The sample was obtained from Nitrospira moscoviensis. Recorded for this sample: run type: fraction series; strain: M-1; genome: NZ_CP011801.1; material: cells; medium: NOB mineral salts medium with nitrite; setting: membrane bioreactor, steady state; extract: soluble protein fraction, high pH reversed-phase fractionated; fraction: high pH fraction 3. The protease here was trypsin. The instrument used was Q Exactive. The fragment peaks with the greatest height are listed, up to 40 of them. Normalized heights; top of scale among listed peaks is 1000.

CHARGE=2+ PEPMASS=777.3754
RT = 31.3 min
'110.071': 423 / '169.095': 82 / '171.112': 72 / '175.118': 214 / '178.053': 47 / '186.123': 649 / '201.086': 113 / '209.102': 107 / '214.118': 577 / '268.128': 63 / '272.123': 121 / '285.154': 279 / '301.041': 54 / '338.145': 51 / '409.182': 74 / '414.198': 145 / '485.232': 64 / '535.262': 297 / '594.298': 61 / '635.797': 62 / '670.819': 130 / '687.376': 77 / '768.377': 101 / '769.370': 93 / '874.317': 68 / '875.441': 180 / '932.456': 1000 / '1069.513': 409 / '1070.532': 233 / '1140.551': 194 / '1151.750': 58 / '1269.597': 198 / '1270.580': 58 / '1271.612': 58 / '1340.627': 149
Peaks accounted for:
m/z 175.118: y1 +R
m/z 687.376: y6
m/z 875.441: y8 +GM
m/z 932.456: y9 +G
m/z 1069.513: y10 +H
m/z 535.262: y10 2+
m/z 1140.551: y11 +A
m/z 1269.597: y12 +E
m/z 1340.627: y13 +A
m/z 670.819: y13 2+
m/z 214.118: b2 +NV
m/z 285.154: b3 +A
m/z 414.198: b4 +E
m/z 485.232: b5 +A
m/z 268.128: b3-NH3
m/z 186.123: a2
m/z 171.112: VA internal
m/z 201.086: AE internal
m/z 209.102: AH internal
m/z 272.123: AEA internal
m/z 338.145: EAH internal
m/z 409.182: AEAH internal
m/z 110.071: immonium H
What it could be:
- NVAEAHGGMAQLAER (confidence 99%)
PTMs: none; Chemical formula: C63H104N22O22S; Calculated mass: 1552.7416 Da; Share of listed intensity explained: 85%; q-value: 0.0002; Organism: Nitrospira moscoviensis